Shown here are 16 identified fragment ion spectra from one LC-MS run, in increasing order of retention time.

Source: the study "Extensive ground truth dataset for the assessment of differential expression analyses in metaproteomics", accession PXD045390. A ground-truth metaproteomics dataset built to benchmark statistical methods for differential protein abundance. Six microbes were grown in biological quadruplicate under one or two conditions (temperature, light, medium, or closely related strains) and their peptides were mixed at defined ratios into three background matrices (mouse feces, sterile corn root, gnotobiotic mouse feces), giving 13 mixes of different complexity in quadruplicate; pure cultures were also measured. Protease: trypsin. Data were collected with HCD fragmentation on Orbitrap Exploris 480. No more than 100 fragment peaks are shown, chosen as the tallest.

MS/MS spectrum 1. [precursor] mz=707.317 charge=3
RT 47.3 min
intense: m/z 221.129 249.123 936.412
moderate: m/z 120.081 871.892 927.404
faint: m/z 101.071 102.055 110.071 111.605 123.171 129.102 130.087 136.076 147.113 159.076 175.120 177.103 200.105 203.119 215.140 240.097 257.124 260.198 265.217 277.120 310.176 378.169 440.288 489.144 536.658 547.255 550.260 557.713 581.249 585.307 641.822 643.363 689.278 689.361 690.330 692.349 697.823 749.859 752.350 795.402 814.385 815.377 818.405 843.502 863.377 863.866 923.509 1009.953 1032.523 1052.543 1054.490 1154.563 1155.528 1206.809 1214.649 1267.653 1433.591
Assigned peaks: y1 +K (147.113), y2 +Y (310.176), y6 (795.402), y7 +K (923.509), y8 +E (1052.543), y10^2+ +TE (641.822), y11^2+ +T (692.349), y12^2+ +D (749.859), y13^2+ +E (814.385), y14^2+ +D (871.892), y15^2+ +E (936.412), y16^2+ +F (1009.953), b2 +TF (249.123), b3 +E (378.169), y1-18 (129.102), y1-17 (130.087), y4-18 (550.260), y14-17^2+ (863.377), y15-18^2+ (927.404), a2 (221.129), int(FE) (277.120), imm. E (102.055), imm. F (120.081), imm. Y (136.076)
Best hit: TFEDEDTTEEKAREEYK
Conf.: near certain
Competing matches: none close
Mods: none | Calculated monoisotopic mass: 2118.9229 Da | Bonds covered: 12 of 16

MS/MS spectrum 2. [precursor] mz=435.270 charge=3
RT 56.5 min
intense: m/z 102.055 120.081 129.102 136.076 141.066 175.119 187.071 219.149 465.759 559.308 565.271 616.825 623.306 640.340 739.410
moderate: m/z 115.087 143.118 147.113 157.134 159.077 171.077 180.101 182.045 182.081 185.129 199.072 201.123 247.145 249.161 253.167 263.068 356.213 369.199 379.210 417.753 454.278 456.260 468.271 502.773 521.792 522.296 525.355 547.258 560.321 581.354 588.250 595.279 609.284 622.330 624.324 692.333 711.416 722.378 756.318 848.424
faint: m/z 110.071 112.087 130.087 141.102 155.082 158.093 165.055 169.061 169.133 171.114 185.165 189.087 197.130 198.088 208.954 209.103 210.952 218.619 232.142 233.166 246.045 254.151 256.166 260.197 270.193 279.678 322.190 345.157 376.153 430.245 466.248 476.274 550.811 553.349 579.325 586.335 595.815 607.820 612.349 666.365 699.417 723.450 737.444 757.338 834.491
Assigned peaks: y1 +R (175.119), y2 +G (232.142), y3 +H (369.199), y4 +V (468.271), y5 +I (581.354), y7 +GV (737.444), y8 +P (834.491), y8^2+ (417.753), b7 (723.450), y1-17 (158.093), imm. H (110.071), imm. R-17 (112.087)
Best hit: LKDIPGVIVHGR
Conf.: very likely
Competing matches: none close
Mods: none | Calculated monoisotopic mass: 1302.7772 Da | Bonds covered: 7 of 11
Apparently also in the isolation window: ADIRPSVEGGFR, charge 3, m/z 435.23; its peaks: b2 (187.071), y2 (322.190), y3 (379.210), b4 (456.260), y5 (565.271), b6 (640.340), b7 (739.410), y8 (848.424)

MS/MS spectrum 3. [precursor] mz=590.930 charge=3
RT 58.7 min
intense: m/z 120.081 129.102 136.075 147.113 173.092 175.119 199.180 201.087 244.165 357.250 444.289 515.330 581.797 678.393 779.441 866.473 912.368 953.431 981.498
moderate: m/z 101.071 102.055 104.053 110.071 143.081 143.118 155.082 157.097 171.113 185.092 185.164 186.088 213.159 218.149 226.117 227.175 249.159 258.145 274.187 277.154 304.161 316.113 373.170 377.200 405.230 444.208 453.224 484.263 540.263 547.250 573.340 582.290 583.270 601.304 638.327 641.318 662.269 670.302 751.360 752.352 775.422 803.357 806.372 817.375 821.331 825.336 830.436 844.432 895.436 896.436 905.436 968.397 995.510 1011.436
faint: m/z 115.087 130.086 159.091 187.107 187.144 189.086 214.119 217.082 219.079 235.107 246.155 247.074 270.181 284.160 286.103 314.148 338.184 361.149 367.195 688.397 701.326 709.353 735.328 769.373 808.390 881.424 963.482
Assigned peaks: y1 +K (147.113), y3 +TE (377.200), y4 +Y (540.263), y5 +T (641.318), y6 +Q (769.373), b2 +TS (189.086), b6 (701.326), y1-18 (129.102), y1-17 (130.086), y2-18 (258.145), y6-18 (751.360), y6-17 (752.352), b3-18 (284.160), imm. Q (101.071), imm. E (102.055), imm. H (110.071), imm. F (120.081), imm. Y (136.075)
Best hit: TSLHDFEGDQTYTEK
Conf.: very likely
Competing matches: none close
Mods: none | Calculated monoisotopic mass: 1769.7744 Da | Bonds covered: 7 of 14
Apparently also in the isolation window: AEDSTYAGIVR, charge 2, m/z 591.30; its peaks: y1 (175.119), b2 (201.087), y2 (274.187), b3 (316.113), y4 (444.289), y5 (515.330), y6 (678.393), y7 (779.441), y8 (866.473), y9 (981.498)

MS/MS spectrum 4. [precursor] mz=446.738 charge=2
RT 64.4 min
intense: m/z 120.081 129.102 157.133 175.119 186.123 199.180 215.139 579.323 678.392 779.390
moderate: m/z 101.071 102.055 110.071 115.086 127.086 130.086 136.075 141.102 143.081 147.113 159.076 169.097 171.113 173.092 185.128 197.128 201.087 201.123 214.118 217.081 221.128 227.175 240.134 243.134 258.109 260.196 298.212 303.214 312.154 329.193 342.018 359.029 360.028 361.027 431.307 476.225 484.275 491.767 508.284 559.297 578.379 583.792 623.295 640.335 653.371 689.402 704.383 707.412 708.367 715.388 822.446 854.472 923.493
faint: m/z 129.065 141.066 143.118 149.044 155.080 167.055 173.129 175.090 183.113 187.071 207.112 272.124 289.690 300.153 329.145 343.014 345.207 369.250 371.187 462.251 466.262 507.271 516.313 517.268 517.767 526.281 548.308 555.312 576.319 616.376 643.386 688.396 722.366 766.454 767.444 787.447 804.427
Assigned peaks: y1 +R (175.119), y3 +PG (329.193), y4 +M[Oxidation] (476.225), y5 +F (623.295), y5^2+ (312.154), y6 +V (722.366), y7 +G (779.390), b2 +LG (171.113), y5-64 (559.297), y7-64 (715.388), a2 (143.118), imm. F (120.081)
Best hit: LGVFM[Oxidation]PGR
Conf.: very likely
Competing matches: none close
Mods: oxidation on M5 | Calculated monoisotopic mass: 891.4637 Da | Bonds covered: 6 of 7

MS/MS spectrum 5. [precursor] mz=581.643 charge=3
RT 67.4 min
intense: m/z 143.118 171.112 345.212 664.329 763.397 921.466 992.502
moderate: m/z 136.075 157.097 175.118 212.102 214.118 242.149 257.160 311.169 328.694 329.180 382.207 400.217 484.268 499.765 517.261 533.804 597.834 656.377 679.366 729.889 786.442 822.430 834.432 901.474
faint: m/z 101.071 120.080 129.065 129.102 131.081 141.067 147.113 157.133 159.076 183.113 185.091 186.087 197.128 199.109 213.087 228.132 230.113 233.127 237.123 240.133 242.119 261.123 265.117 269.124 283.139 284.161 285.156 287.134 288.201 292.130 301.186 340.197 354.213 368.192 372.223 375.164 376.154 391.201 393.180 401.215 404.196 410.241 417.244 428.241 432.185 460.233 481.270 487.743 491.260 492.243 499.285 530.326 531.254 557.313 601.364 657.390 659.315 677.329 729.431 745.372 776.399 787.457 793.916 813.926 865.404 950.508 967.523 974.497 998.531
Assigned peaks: y1 +R (175.118), y3 +PE (401.215), y4 +R (557.313), y5 +V (656.377), y5^2+ (328.694), y8 +PVD (967.523), y8^2+ (484.268), y9^2+ +V (533.804), y10^2+ +Q (597.834), y11^2+ +Y (679.366), y12^2+ +T (729.889), y14^2+ +GA (793.916), y15^2+ +G (822.430), b2 +VG (157.097), b3 +G (214.118), b4 +A (285.156), b7 +TYQ (677.329), b8 +V (776.399), y2-17 (287.134), y8-17 (950.508), y15-17^2+ (813.926), b5-18 (368.192), b6-18 (531.254), b7-18 (659.315), a2 (129.102), a4 (257.160), int(GGA) (186.087), int(GAT-18) (212.102), int(GAT) (230.113), int(TYQV) (492.243), imm. Q (101.071), imm. Y (136.075)
Best hit: VGGATYQVPVDVRPER
Conf.: near certain
Competing matches: none close
Mods: none | Calculated monoisotopic mass: 1741.9111 Da | Bonds covered: 12 of 15
Apparently also in the isolation window: AVASAVFGDPTK, charge 2, m/z 581.81; its peaks: y1 (147.113), b2 (171.112), b3 (242.149), b4 (329.180), y3 (345.212), b5 (400.217), b6 (499.285), y5 (517.261), y6 (664.329), y7 (763.397), y8 (834.432), y9 (921.466), y10 (992.502)

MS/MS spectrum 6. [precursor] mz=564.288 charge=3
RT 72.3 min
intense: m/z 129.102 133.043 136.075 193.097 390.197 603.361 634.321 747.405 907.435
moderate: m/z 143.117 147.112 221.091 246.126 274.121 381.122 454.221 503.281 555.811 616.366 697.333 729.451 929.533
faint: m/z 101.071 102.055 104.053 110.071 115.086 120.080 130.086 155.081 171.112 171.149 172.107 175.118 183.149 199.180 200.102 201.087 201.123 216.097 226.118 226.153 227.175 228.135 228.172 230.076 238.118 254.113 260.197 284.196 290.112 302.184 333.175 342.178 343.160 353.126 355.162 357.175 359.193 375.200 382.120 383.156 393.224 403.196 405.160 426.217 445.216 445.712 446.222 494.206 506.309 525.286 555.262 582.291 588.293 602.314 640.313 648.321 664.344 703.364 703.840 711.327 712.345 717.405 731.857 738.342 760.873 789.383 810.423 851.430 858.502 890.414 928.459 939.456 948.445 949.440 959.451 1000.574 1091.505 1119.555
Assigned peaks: y1 +R (175.118), y3 +HN (426.217), y4 +V (525.286), y5 +D (640.313), y6 +G (697.333), y7 +L (810.423), y8 +E (939.456), y12^2+ (648.321), y13^2+ +Q (712.345), y14^2+ +P (760.873), b2 +GL (171.112), y10-18^2+ (582.291), y13-17^2+ (703.840), a2 (143.117), imm. Q (101.071), imm. E (102.055), imm. H (110.071)
Best hit: GLPQGGLEELGDVHNR
Conf.: very likely
Competing matches: none close
Mods: none | Calculated monoisotopic mass: 1689.8434 Da | Bonds covered: 10 of 15
Apparently also in the isolation window: GYC[Carbamidomethyl]LMIGGEK, charge 2, m/z 564.26; its peaks: y1 (147.112), b2 (221.091), y3 (333.175), b3 (381.122), y4 (390.197), b4 (494.206), y5 (503.281), y6 (634.321), y7 (747.405), y8 (907.435)

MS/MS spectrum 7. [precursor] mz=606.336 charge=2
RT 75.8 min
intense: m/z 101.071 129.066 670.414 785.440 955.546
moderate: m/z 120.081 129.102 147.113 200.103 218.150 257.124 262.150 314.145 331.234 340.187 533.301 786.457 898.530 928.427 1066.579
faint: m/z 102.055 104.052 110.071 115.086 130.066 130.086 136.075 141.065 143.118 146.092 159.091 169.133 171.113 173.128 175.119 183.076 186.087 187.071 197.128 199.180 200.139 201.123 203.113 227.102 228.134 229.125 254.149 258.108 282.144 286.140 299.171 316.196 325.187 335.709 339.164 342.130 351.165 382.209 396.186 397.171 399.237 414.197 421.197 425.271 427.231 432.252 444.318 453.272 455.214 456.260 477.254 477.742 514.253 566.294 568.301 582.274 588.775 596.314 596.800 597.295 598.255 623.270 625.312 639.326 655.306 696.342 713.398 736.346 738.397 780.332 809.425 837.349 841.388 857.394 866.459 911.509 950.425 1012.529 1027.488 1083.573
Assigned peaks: y1 +K (147.113), y2 +A (218.150), y3 +I (331.234), y4 +L (444.318), y6 +PE (670.414), y6^2+ (335.709), y7 +D (785.440), y8 +L (898.530), y9 +G (955.546), b2 +GA (129.066), b3 +Q (257.124), b4 +G (314.145), b5 +L (427.231), y1-18 (129.102), y1-17 (130.086), y2-18 (200.139), y2-17 (201.123), y10-17 (1066.579), y10-18^2+ (533.301), a2 (101.071), a5 (399.237), int(GL-28) (143.118), int(GL) (171.113), int(QG) (186.087), int(AQ) (200.103), int(PE) (227.102), int(GLD) (286.140), int(QGL) (299.171), int(PEL) (340.187), int(DPE) (342.130), int(QGLD) (414.197), int(PELI) (453.272), int(LDPE) (455.214), imm. E (102.055)
Best hit: GAQGLDPELIAK
Conf.: near certain
Competing matches: none close
Mods: none | Calculated monoisotopic mass: 1210.6558 Da | Bonds covered: 9 of 11

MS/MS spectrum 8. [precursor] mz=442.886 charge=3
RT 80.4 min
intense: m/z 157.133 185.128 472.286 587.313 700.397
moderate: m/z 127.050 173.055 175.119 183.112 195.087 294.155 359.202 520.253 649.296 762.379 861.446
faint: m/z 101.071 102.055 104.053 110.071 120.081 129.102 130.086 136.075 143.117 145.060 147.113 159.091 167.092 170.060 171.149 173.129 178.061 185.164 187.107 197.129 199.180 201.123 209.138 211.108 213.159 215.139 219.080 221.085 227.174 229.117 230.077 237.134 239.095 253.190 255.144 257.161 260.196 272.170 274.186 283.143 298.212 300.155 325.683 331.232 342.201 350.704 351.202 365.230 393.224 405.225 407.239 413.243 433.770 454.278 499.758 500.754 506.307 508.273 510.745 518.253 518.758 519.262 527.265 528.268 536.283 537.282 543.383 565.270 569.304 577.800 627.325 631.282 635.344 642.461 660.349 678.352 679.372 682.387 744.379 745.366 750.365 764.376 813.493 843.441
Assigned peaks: y1 +R (175.119), y2 +V (274.186), y3 +M (405.225), y4 +D (520.253), y5 +E (649.296), y6 +L (762.379), y7 +V (861.446), y8^2+ +H (499.758), y9^2+ +G (528.268), y10^2+ +V (577.800), b2 +GD (173.055), b6 (565.270), b6^2+ (283.143), b7 +L (678.352), y2-17 (257.161), y5-18 (631.282), y6-18 (744.379), y7-18 (843.441), y9-18^2+ (519.262), b7-18 (660.349), a2 (145.060), imm. E (102.055), imm. M (104.053), imm. H (110.071)
Best hit: GDVGHVLEDMVR
Conf.: near certain
Competing matches: none close
Mods: none | Calculated monoisotopic mass: 1325.6398 Da | Bonds covered: 10 of 11
Apparently also in the isolation window: ALLDLSPR, charge 2, m/z 442.76; its peaks: b2 (185.128), y2 (272.170), b3 (298.212), y3 (359.202), y4 (472.286), y5 (587.313), y6 (700.397)

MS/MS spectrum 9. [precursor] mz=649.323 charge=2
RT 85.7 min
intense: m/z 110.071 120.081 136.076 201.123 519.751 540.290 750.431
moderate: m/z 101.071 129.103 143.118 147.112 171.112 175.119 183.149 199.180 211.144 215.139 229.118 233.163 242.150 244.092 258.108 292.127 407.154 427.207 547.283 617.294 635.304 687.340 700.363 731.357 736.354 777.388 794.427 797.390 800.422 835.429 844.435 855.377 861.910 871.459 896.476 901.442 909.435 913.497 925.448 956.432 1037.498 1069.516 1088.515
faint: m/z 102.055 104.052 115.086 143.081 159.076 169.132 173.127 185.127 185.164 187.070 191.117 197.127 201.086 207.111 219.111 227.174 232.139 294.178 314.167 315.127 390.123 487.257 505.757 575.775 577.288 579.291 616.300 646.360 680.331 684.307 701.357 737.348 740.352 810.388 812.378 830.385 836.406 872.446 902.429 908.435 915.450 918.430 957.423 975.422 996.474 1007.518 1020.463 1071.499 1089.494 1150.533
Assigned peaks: y1 +R (175.119), y6 (740.352), y7 +D (855.377), y8 +T (956.432), y9 +L (1069.516), b2 +LD (229.118), a2 (201.123), imm. Y (136.076)
Best hit: LDLTDYSVTDR
Conf.: very likely
Competing matches: none close
Mods: none | Calculated monoisotopic mass: 1296.6198 Da | Bonds covered: 5 of 10

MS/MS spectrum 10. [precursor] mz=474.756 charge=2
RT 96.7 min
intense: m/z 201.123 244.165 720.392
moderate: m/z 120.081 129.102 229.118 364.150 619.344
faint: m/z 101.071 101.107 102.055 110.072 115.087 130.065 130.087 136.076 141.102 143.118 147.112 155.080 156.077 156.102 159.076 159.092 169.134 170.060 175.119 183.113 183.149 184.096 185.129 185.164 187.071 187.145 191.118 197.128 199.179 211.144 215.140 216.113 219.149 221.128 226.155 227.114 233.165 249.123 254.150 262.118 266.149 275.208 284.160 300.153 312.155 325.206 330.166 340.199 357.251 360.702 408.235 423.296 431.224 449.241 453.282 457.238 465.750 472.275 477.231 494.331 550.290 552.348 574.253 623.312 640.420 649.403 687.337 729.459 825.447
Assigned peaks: y1 +K (147.112), y2 +P (244.165), y3 +I (357.251), y4 +D (472.275), y5 +F (619.344), y6 +T (720.392), y6^2+ (360.702), b2 +DL (229.118), b3 +T (330.166), b4 +F (477.231), y1-18 (129.102), y1-17 (130.087), y2-18 (226.155), y7-18^2+ (408.235), b3-18 (312.155), b5-18 (574.253), b6-18 (687.337), a2 (201.123), a4 (449.241), precursor-18^2+ (465.750), int(IP-28) (183.149), int(LT-28) (187.145), int(LT-18) (197.128), int(IP) (211.144), int(LT) (215.140), int(TF-28) (221.128), int(TF) (249.123), int(TFD) (364.150), imm. K (101.107), imm. F (120.081)
Best hit: DLTFDIPK
Conf.: near certain
Competing matches: none close
Mods: none | Calculated monoisotopic mass: 947.4964 Da | Bonds covered: 6 of 7
Apparently also in the isolation window: ADLPVLLAH, charge 2, m/z 474.78; its peaks: y1 (156.077), b2 (187.071), y2 (227.114), b3 (300.153), y3 (340.199), y4 (453.282), y5 (552.348), y6 (649.403)

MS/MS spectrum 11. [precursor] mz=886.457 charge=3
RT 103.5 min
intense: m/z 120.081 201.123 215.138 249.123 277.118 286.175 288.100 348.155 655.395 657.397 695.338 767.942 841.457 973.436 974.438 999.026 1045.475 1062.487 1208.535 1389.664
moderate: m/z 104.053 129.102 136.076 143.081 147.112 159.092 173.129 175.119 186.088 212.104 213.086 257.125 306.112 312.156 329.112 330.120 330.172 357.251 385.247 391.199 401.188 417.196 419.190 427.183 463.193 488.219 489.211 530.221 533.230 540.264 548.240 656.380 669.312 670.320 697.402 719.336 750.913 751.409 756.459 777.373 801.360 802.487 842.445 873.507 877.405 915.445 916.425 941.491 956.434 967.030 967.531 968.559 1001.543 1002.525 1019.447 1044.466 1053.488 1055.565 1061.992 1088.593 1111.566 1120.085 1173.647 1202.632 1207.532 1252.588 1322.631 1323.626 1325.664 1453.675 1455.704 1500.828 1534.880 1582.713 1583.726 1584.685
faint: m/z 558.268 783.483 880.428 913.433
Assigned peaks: y1 +R (175.119), y7 (655.395), y8 +K (783.483), y10 +NA (968.559), y15 (1534.880), y15^2+ (767.942), y16^2+ +M[Oxidation] (841.457), y19^2+ +DTV (999.026), y20^2+ +I (1055.565), y21^2+ +E (1120.085), b3 +MSS (306.112), b4 +I (419.190), b5 +E (548.240), b8 +IDT (877.405), y19-64^2+ (967.030), y21-17^2+ (1111.566), b3-18 (288.100), b4-18 (401.188), b5-18 (530.221), a4 (391.199), int(SSIE) (417.196), imm. M (104.053), y19-64^2+ 13C (967.531)
Best hit: MSSIEIDTVM[Oxidation]PQDLINAKPAAAAVR
Conf.: very likely
Competing matches: none close
Mods: oxidation on M10 | Calculated monoisotopic mass: 2656.3564 Da | Bonds covered: 11 of 24

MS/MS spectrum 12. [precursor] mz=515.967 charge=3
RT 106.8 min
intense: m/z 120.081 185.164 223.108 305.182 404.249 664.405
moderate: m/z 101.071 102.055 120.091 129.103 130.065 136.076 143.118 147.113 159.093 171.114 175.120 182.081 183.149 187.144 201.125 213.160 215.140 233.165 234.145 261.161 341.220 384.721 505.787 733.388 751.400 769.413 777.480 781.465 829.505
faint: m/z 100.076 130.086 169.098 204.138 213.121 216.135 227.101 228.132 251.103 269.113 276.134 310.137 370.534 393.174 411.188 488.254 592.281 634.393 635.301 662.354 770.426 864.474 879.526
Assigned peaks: y1 +K (147.113), y2 +S (234.145), y3 +A (305.182), y4 +V (404.249), y6 +FI (664.405), y7 +L (777.480), b2 +LV (213.160), b3 +Q (341.220), b7 (769.413), y1-18 (129.103), y1-17 (130.086), y2-18 (216.135), b7-18 (751.400), b8-18 (864.474), a2 (185.164), int(VA-28) (143.118), int(VA) (171.114), int(TL-28) (187.144), int(TL) (215.140), int(PE) (227.101), int(VQ) (228.132), int(LF-28) (233.165), int(LF) (261.161), imm. Q (101.071), imm. E (102.055), imm. F (120.081)
Best hit: LVQPETTLFIVASK
Conf.: near certain
Competing matches: none close
Mods: none | Calculated monoisotopic mass: 1544.8814 Da | Bonds covered: 8 of 13

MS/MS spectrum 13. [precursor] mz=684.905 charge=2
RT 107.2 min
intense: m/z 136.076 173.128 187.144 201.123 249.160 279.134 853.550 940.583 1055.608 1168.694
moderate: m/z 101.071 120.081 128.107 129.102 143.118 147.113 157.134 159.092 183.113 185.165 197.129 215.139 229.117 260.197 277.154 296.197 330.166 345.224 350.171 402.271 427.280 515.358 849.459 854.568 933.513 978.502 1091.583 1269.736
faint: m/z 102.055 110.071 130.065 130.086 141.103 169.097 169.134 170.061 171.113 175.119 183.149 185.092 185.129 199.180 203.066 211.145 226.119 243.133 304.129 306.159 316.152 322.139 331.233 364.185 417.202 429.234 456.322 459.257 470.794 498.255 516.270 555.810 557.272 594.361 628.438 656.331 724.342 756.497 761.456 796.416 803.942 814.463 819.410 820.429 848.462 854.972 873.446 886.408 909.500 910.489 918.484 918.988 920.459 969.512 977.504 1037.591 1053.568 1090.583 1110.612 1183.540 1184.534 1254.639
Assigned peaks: y1 +K (147.113), y2 +L (260.197), y3 +A (331.233), y4 +A (402.271), y5 +L (515.358), y6 +I (628.438), y7 +Q (756.497), y8 +P (853.550), y8^2+ (427.280), y9 +S (940.583), y9^2+ (470.794), y10 +D (1055.608), y11 +L (1168.694), y12 +T (1269.736), b2 +VT (201.123), b4 +LD (429.234), b5 +S (516.270), y1-18 (129.102), y1-17 (130.086), y10-18 (1037.591), b2-18 (183.113), b3-18 (296.197), b5-18 (498.255), a2 (173.128), int(LA-28) (157.134), int(SP) (185.092), int(LA) (185.129), int(TL-28) (187.144), int(TL-18) (197.129), int(DS) (203.066), int(TL) (215.139), int(PQ) (226.119), int(LD) (229.117), int(LDS) (316.152), int(TLD) (330.166), int(PQILAA) (594.361), imm. Q (101.071)
Best hit: VTLDSPQILAALK
Conf.: near certain
Competing matches: none close
Mods: none | Calculated monoisotopic mass: 1367.8024 Da | Bonds covered: 12 of 12

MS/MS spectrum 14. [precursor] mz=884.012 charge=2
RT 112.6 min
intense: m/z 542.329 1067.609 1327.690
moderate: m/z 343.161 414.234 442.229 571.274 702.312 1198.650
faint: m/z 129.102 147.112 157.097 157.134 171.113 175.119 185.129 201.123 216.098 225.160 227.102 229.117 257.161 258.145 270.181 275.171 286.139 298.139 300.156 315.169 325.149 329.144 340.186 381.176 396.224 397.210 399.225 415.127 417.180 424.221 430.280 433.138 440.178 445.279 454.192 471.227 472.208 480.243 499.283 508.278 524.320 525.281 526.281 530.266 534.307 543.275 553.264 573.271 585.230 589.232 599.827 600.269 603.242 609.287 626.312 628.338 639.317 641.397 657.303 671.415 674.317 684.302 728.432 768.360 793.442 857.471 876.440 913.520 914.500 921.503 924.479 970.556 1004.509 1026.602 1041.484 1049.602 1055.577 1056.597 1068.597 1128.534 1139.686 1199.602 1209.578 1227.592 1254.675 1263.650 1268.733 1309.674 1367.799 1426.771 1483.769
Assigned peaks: y1 +R (175.119), y4 +AAL (430.280), y6 +QI (671.415), y8 +NQ (913.520), y9 +L (1026.602), y10 +L (1139.686), y11 +E (1268.733), y12 +V (1367.799), b2 +AL (185.129), b5 +SQV (499.283), b6 +E (628.338), a2 (157.134)
Best hit: ALSQVELLNQQIAALR
Conf.: very likely
Competing matches: none close
Mods: none | Calculated monoisotopic mass: 1766.0050 Da | Bonds covered: 9 of 15
Apparently also in the isolation window: GDLGVEMPLESVPGIQK, charge 2, m/z 884.96; its peaks: y1 (147.112), y2 (275.171), b3 (286.139), b4 (343.161), b5 (442.229), y4 (445.279), y5 (542.329), b6 (571.274), y6 (641.397), b7 (702.312), y7 (728.432), y8 (857.471), y9 (970.556), b10 (1041.484), y10 (1067.609), y11 (1198.650), b12 (1227.592), y12 (1327.690)

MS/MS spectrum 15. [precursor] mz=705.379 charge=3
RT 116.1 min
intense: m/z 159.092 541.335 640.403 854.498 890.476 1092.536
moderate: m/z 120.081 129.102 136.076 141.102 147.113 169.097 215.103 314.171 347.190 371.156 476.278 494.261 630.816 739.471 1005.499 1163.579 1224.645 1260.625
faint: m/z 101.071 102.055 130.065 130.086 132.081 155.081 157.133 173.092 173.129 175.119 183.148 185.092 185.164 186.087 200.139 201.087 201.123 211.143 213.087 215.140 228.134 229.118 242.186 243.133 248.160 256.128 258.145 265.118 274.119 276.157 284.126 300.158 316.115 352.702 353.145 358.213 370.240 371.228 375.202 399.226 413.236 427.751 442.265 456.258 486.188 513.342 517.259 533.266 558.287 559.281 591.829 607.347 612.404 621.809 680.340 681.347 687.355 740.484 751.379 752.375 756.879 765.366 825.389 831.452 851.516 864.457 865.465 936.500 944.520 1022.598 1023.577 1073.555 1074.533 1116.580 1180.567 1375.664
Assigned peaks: y1 +K (147.113), y2 +E (276.157), y3 +A (347.190), y4 +F (494.261), y5 +L (607.347), y6^2+ +P (352.702), y7 +W (890.476), y8 +D (1005.499), y9 +S (1092.536), y10 +A (1163.579), y11 +P (1260.625), y11^2+ (630.816), y12 +D (1375.664), b2 +KL (242.186), b3 +E (371.228), b4 +A (442.265), b5 +V (541.335), b6 +V (640.403), b7 +V (739.471), b7^2+ (370.240), b8 +D (854.498), b8^2+ (427.751), b9^2+ +P (476.278), b10 +A (1022.598), b12 +SD (1224.645), y1-18 (129.102), y1-17 (130.086), y2-18 (258.145), y9-18 (1074.533), y11-18^2+ (621.809), a5 (513.342), a6 (612.404), int(PA-28) (141.102), int(PA) (169.097), int(EA-28) (173.092), int(PL-28) (183.148), int(DP-28) (185.092), int(EA) (201.087), int(PL) (211.143), int(DP) (213.087), int(VD) (215.103), int(LE-28) (215.140), int(LE) (243.133), int(PAS) (256.128), int(DPA) (284.126), int(EAV) (300.158), int(LEA) (314.171), int(PLF) (358.213), int(DPAS) (371.156), int(EAVV) (399.226), imm. E (102.055), imm. F (120.081), imm. W (159.092)
Best hit: KLEAVVVDPASDWPLFAEK
Conf.: near certain
Competing matches: none close
Mods: none | Calculated monoisotopic mass: 2113.1096 Da | Bonds covered: 17 of 18

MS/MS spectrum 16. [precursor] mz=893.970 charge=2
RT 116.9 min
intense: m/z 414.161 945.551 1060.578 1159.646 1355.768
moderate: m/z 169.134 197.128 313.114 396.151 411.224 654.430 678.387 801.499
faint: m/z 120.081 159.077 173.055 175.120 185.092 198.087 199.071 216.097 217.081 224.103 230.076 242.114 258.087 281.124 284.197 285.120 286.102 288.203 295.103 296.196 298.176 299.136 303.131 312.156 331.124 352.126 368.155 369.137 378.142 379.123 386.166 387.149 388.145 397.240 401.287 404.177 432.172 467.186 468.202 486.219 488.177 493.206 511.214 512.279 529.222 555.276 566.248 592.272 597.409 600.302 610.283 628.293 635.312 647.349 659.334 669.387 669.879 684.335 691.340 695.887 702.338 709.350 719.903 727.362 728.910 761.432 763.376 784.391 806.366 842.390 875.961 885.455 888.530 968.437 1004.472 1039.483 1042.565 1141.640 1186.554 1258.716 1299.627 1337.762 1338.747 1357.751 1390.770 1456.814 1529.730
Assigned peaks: y1 +R (175.120), y2 +L (288.203), y3 +I (401.287), y5 +PV (597.409), y6 +G (654.430), y7 +F (801.499), y8 +S (888.530), y9 +G (945.551), y10 +D (1060.578), y11 +V (1159.646), y12 +V (1258.716), y13 +P (1355.768), y13^2+ (678.387), y14 +T (1456.814), y14^2+ (728.910), b2 +DG (173.055), b3 +G (230.076), b4 +T (331.124), b5 +T (432.172), b6 +P (529.222), b7 +V (628.293), b8 +V (727.362), b9 +D (842.390), y10-18 (1042.565), y11-18 (1141.640), y13-18 (1337.762), y13-17 (1338.747), y13-18^2+ (669.387), y13-17^2+ (669.879), y14-18^2+ (719.903), b4-18 (313.114), b5-18 (414.161), b6-18 (511.214), b7-18 (610.283), b8-18 (709.350), b11-18 (968.437), a4 (303.131), a5 (404.177), a7 (600.302), precursor-17^2+ (885.455), int(GT) (159.077), int(PV-28) (169.134), int(PV) (197.128), int(GGT-18) (198.087), int(GGT) (216.097), int(PVV) (296.196), int(TPV) (298.176), int(PVVD) (411.224), int(PVVDGS) (555.276), imm. F (120.081)
Best hit: DGGTTPVVDGSFGPVILR
Conf.: near certain
Competing matches: none close
Mods: none | Calculated monoisotopic mass: 1785.9261 Da | Bonds covered: 15 of 17